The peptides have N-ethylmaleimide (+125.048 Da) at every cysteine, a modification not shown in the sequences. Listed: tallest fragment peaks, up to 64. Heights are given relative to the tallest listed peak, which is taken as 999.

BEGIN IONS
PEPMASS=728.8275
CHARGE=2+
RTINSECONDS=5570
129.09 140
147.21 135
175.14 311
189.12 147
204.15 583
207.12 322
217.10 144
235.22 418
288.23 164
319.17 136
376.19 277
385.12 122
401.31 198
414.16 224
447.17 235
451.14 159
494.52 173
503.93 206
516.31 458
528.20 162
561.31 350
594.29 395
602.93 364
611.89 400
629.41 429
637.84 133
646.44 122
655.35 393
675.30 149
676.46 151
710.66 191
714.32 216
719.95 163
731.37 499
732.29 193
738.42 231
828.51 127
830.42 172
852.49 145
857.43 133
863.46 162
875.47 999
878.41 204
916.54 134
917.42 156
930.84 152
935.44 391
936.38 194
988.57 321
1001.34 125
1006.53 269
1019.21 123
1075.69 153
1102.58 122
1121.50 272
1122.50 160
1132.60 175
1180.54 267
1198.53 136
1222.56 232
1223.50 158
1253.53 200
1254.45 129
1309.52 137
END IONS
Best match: FSTDAGFHFAGDGK
P(correct): 99%
Could also be: n/a
Mods: none
Chemical formula: C66H89N17O21
Calculated monoisotopic mass: 1455.6419 Da
Intensity explained: 56%
Bonds covered: 13 of 13
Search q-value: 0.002
Termini: one end was not made by the enzyme
Annotated peaks: 147.21 y1; 204.15 y2; 319.17 y3; 376.19 y4; 447.17 y5; 594.29 y6; 731.37 y7; 878.41 y8; 935.44 y9; 1006.53 y10; 503.93 y10^2+; 1121.50 y11; 1222.56 y12; 611.89 y12^2+; 1309.52 y13; 655.35 y13^2+; 235.22 b2; 451.14 b4; 863.46 b8; 1253.53 b12; 129.09 y1-H2O; 714.32 y7-NH3; 917.42 y9-H2O; 602.93 y12-H2O^2+; 217.10 b2-H2O; 207.12 a2; 561.31 y11^2+ or b6-H2O; 719.95 parent-H2O^2+; 732.29 y7 isotope; 936.38 y9 isotope; 1122.50 y11 isotope; 1223.50 y12 isotope; 1254.45 b12 isotope

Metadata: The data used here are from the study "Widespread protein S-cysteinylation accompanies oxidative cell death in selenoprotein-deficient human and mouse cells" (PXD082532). The study's record names Homo sapiens and Mus musculus. Recorded for this sample: extract: in-gel tryptic digest. Cleavage enzyme: trypsin. MS/MS on Orbitrap Fusion Lumos, fragmentation by HCD. Fragment tolerance: 0.5 m/z.